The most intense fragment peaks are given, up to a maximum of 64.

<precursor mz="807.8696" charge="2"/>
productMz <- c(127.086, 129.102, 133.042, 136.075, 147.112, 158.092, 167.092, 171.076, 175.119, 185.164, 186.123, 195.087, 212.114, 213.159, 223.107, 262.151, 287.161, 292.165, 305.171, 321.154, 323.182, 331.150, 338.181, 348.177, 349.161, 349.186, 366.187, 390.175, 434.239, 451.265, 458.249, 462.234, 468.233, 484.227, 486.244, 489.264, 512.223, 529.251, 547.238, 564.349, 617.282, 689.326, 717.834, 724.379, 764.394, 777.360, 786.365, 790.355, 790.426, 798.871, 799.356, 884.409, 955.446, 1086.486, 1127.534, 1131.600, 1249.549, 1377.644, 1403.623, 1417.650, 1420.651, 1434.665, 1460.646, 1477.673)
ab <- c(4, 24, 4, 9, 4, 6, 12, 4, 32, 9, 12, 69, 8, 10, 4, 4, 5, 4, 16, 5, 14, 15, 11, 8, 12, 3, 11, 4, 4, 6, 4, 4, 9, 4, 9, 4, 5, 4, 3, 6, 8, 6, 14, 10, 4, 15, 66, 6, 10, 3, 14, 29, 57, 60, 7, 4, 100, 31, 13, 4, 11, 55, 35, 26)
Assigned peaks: 133.042 (C(cam) immonium), 136.075 (Y immonium), 158.092 (y1-NH3+), 175.119 (y1+), 186.123 (int GK), 292.165 (int KY), 321.154 (y2-NH3+), 338.181 (y2+), 348.177 (b3-H2O+), 349.161 (b3-NH3+), 349.186 (int GKY), 366.187 (b3+), 434.239 (y3-NH3+), 451.265 (y3+), 512.223 (b4-NH3+), 529.251 (b4+), 547.238 (int C[Carbamidomethyl]C[Carbamidomethyl]LL), 564.349 (y4+), 689.326 (y10++), 717.834 (y11++), 724.379 (y5+), 799.356 (p-NH3++), 884.409 (y6+), 955.446 (y7+), 1086.486 (y8+), 1249.549 (y9+), 1377.644 (y10+), 1417.650 (y11-NH3+), 1434.665 (y11+)
Plausible peptides: {"[Carbamyl]-HGKYMAC[Carbamidomethyl]C[Carbamidomethyl]LLYR": "almost certain, 99%"}
Mods: carbamylation on the N-terminus, carbamidomethylation on C7 and carbamidomethylation on C8; Share of listed intensity explained: 54%; Neutral mass: 1613.725 Da

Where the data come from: The analysed material came from Homo sapiens. Sample conditions: clinical group: histologically normal; time: fetal; material: testis; extract: basic reversed-phase peptide fractionation; method: basic reversed-phase fractionation, LTQ Orbitrap Elite; fraction: 29. Digestion was done with trypsin. Fragmentation was carried out by HCD.